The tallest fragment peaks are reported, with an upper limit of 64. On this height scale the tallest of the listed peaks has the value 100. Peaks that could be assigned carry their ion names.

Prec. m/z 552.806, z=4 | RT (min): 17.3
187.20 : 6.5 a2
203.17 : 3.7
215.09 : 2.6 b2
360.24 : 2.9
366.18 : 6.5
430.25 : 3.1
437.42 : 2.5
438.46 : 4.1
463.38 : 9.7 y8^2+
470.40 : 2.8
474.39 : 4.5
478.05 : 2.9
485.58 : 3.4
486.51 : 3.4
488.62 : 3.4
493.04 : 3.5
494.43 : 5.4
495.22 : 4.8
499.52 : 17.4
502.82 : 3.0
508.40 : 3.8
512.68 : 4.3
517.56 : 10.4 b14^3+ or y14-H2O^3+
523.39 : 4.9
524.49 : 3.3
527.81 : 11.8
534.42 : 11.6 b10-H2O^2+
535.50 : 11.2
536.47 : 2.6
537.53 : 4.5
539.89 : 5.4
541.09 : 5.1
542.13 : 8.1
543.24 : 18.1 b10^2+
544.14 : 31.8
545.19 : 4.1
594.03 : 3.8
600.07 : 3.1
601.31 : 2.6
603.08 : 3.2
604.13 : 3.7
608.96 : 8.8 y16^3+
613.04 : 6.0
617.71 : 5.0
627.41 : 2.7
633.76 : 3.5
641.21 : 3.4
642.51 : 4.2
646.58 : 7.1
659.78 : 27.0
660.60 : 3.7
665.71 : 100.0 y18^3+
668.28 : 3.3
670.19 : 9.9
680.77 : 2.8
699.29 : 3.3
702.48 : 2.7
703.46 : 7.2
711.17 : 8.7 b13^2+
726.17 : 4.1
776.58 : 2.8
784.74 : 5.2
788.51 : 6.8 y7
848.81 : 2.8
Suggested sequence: TLGLKKTNQTVVHEDNAAIR
Probability correct: 99%
Modified residues: none; Formula: C94H162N30O31; Backbone bonds with an ion: 5 of 19; Source protein: Large ribosomal subunit protein uL30 (rpmD, P19947); Protein positions: 25-44; Species: Bacillus subtilis; Measured neutral mass: 2207.195 Da; Order not fixed by the main ion series: T1-L2, G3-L4, K5-T10, E14-R20

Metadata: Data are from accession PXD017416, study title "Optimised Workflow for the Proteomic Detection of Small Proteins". Organism: Bacillus subtilis subsp. subtilis str. 168. Conditions of this sample: strain: 168 trp+; material: cells (intracellular proteins); extract: Arg-C digest; method: LTQ Orbitrap Elite, CID. Fragmented using CID. Expect fragment mass errors of up to 0.5 m/z.